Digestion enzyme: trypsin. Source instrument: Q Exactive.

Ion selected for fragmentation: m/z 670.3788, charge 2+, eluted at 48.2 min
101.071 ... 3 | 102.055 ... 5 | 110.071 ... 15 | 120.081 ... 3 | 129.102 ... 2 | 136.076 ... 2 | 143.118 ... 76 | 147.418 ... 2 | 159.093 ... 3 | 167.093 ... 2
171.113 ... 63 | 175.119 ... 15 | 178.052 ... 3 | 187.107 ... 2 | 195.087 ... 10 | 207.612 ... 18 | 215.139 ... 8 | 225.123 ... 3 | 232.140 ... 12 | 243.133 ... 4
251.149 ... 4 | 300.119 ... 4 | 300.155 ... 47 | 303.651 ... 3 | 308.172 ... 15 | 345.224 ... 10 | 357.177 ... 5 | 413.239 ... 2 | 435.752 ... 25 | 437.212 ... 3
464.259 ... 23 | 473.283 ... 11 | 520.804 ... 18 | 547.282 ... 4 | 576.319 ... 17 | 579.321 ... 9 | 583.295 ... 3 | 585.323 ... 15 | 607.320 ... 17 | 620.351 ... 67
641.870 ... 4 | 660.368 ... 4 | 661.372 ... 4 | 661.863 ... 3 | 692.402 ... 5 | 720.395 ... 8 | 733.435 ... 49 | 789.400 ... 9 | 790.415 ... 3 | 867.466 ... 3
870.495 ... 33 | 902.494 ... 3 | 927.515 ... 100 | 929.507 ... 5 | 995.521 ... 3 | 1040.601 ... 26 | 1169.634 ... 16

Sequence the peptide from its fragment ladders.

The precursor at m/z 670.3788 with charge 2+ has a neutral mass of 1338.743 Da.

The y series is read from the C-terminus and starts from water plus a proton (19.018):
y1 175.119: +156.101 = R
y2 232.140: +57.021 = G
y3 345.224: +113.084 = L/I
y4 473.283: +128.059 = Q
y5 620.351: +147.068 = F
y6 733.435: +113.084 = L/I
y7 870.495: +137.060 = H
y8 927.515: +57.020 = G
y9 1040.601: +113.086 = L/I
y10 1169.634: +129.033 = E
From the last y ion up to MH+: 170.12 = tentatively A + V, or G + L/I, order unknown

Start at 1.007 (a proton) and follow the b series from the N-terminus:
b2 171.113: +170.106 = tentatively A + V, or G + L/I, order unknown
b3 300.155: +129.042 = E
b4 413.239: +113.084 = L/I
b6 607.320: +194.081 = tentatively G + H, order unknown
b8 867.466: +260.146 = tentatively F + L/I, order unknown
b9 995.521: +128.055 = Q
What is left from the last b ion to MH+ less water: 326.22 = a gap that this step does not resolve

What the steps support is {170.106}ELGHLFQLGR; they leave the rest open. Leu and Ile weigh the same, so both are written L.

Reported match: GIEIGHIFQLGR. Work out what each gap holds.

170.106 = GI (calculated 170.106)
Its calculated mass is 1338.741 Da, and the precursor gives 1338.743.

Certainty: confident, 99%
What each peak is:
175.12  y1 +R
232.14  y2 +G
345.22  y3 +L
473.28  y4 +Q
620.35  y5 +F
733.44  y6 +I
870.50  y7 +H
435.75  y7++
927.52  y8 +G
464.26  y8++
1040.60  y9 +I
520.80  y9++
1169.63  y10 +E
585.32  y10++
641.87  y11++ +I
171.11  b2 +GI
300.16  b3 +E
413.24  b4 +I
607.32  b6 +GH
867.47  b8 +IF
995.52  b9 +Q
576.32  y10-H2O++
143.12  a2
579.32  a6
661.37  p-H2O++
661.86  p-NH3++
167.09  internal GH-CO
195.09  internal GH
215.14  internal IE-CO
225.12  internal IE-H2O
243.13  internal IE
251.15  internal HI
308.17  internal IGH
437.21  internal EIGH
101.07  Imm-Q
102.06  Imm-E
110.07  Imm-H
120.08  Imm-F